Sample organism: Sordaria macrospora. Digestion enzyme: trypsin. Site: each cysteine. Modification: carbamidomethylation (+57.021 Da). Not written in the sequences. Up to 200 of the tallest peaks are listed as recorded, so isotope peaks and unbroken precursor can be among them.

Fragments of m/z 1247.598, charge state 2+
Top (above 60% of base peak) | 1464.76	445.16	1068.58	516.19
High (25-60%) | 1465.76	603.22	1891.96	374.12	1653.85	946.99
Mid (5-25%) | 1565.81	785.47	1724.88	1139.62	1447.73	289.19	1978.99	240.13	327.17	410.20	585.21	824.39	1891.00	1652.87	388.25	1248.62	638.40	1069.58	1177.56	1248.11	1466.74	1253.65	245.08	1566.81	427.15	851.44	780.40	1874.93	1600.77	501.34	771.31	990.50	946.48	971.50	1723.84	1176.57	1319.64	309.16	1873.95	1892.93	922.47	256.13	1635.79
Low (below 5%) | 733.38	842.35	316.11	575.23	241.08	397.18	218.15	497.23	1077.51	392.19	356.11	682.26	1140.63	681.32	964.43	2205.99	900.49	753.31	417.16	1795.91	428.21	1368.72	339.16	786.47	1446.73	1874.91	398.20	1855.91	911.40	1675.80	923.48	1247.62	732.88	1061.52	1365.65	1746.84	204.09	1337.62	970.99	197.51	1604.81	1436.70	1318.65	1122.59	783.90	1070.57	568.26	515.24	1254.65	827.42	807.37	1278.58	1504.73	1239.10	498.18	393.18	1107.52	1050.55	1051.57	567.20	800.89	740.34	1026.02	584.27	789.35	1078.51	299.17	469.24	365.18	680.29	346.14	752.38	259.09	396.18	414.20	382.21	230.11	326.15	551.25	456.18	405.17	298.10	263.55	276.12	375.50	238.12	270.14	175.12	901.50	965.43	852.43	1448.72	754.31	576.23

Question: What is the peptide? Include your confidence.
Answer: [Acetyl]-SEDAASPAASTPNNAPADFHLVAAK (high, 99%)

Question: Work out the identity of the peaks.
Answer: y2 (218.15), y3 (289.19), y4 (388.25), y5 (501.34), y6 (638.40), y7 (785.47), y8 (900.49), y10 (1068.58), y11 (1139.62), y14 (1464.76), y14 2+ (732.88), y15 (1565.81), y19 (1891.96), y19 2+ (946.48), y20 (1978.99), b2 (259.09), b3 (374.12), b4 (445.16), b5 (516.19), b6 (603.22), b8 (771.31), b9 (842.35), b22 (2205.99), y11-NH3 (1122.59), y14-NH3 (1447.73), y19-H2O (1873.95), y19-NH3 (1874.93), b2-H2O (241.08), b3-H2O (356.11), b4-H2O (427.15), b6-H2O (585.21), b7-H2O (682.26), a4 (417.16), a6 (575.23), int. AAS (230.11), int. ASP-H2O (238.12), int. PAA (240.13), int. ED (245.08), int. ASP (256.13), int. EDA-H2O (298.10), int. EDA (316.11), int. PNN (326.15), int. AASP (327.17), int. PNNA (397.18), int. PAAST (428.21), a6 M+1 (576.23), y7 M+1 (786.47), y8 M+1 (901.50), y10 M+1 (1069.58), y11 M+1 (1140.63), y14-NH3 M+1 (1448.72), y14 M+1 (1465.76), y15 M+1 (1566.81)

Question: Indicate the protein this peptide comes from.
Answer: eIF-2-alpha kinase activator GCN1 (SMACR_07644, A0A8S8ZWV6), residues 2 to 26.